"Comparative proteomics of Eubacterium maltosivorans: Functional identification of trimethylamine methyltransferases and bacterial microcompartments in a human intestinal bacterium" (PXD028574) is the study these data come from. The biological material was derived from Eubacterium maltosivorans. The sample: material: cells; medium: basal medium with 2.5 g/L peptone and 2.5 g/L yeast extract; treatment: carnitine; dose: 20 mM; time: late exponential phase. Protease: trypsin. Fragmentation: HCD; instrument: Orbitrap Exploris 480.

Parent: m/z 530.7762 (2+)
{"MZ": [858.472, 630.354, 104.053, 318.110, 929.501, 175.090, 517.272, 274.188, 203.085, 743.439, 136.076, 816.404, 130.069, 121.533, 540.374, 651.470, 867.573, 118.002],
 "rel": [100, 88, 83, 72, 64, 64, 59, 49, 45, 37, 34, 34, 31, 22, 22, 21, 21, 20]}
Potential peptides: {"MADILQDVR": "99%"}
Modifications: none | Calculated mass: 1059.5383 Da | Error: -0.4 ppm | Intensity explained: 76% | Bonds covered: 6 of 8 | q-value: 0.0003 | Organism: Eubacterium maltosivorans | Measured neutral mass: 1059.538 Da | Order not fixed by the main ion series: Q6-D7, V8-R9
Ion assignments:
mz,ion
274.188,y2
517.272,y4
630.354,y5
743.439,y6
858.472,y7
929.501,y8
203.085,b2
318.110,b3
175.090,a2
104.053,imm(M)